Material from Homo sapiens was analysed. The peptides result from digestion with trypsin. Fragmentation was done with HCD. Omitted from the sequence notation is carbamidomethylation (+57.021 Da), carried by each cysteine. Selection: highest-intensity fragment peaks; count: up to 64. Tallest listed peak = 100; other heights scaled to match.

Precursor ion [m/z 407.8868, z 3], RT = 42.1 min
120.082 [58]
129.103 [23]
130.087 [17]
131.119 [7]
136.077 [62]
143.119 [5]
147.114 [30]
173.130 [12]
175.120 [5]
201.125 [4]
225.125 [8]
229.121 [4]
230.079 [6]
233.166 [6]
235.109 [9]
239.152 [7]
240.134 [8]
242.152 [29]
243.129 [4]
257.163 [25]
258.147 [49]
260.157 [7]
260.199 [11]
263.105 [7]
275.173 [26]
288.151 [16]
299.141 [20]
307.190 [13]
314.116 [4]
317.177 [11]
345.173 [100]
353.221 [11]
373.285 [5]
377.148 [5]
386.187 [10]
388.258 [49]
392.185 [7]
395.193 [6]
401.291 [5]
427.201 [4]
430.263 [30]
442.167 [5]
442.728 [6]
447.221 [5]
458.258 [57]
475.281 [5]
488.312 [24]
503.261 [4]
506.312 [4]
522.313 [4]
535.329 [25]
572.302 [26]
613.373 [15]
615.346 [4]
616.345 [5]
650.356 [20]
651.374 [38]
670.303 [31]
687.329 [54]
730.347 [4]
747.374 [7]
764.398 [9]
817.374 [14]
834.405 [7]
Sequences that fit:
#1 RMGLNDFIQK 99%
Mods: none
Formula: C53H88N16O15S
Monoisotopic mass: 1220.6336 Da
Backbone bonds with an ion: 8 of 9
Order not shown by the fragments: R1-M2
Annotation: imm. F (120.082), y1-H2O (129.103), y1-NH3 (130.087), y1 (147.114), internal ND (230.079), internal DF-CO (235.109), internal IQ (242.152), y2-H2O (257.163), y2-NH3 (258.147), a2 (260.157), internal DF (263.105), y2 (275.173), b2 (288.151), a3 (317.177), b3 (345.173), internal NDF (377.148), y3 (388.258), a4 (430.263), b4 (458.258), y4 (535.329), b5 (572.302), y5 (650.356), b6-NH3 (670.303), b6 (687.329), y6-NH3 (747.374), y6 (764.398), b7-NH3 (817.374), b7 (834.405)